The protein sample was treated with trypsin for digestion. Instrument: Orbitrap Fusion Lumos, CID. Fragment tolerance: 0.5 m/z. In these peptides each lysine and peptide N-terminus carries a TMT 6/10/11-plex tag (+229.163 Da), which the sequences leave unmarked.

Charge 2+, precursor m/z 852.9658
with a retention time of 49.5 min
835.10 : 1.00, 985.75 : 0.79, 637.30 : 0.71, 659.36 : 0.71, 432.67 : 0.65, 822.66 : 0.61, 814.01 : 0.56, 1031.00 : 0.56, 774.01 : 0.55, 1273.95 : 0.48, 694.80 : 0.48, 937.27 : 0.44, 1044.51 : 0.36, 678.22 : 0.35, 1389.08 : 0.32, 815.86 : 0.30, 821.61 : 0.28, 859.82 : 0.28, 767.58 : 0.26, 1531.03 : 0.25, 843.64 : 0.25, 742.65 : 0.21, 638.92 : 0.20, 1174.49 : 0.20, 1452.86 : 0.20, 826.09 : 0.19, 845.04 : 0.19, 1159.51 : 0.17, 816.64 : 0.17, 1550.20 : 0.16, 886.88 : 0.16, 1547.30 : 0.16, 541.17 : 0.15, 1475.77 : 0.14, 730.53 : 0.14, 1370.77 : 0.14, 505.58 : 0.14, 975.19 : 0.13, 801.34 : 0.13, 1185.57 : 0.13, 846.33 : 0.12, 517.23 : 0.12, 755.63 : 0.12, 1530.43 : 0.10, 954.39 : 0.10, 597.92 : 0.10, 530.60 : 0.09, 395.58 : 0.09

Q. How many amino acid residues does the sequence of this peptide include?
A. Length: 12 residues.

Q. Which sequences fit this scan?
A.
#1 SDVQAAKDDAAR, high

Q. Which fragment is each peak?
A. 432.67 (y4 or b2), 659.36 (b4), 730.53 (b5), 1273.95 (y10), 1389.08 (y11), 1531.03 (b11)

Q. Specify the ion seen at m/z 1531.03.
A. The signal at m/z 1531.03 corresponds to b11, namely the first 11 residues (SDVQAAKDDAA), charge 1+.

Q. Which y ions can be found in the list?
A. y10 and y11.

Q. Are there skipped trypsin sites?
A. 1 missed, following K7.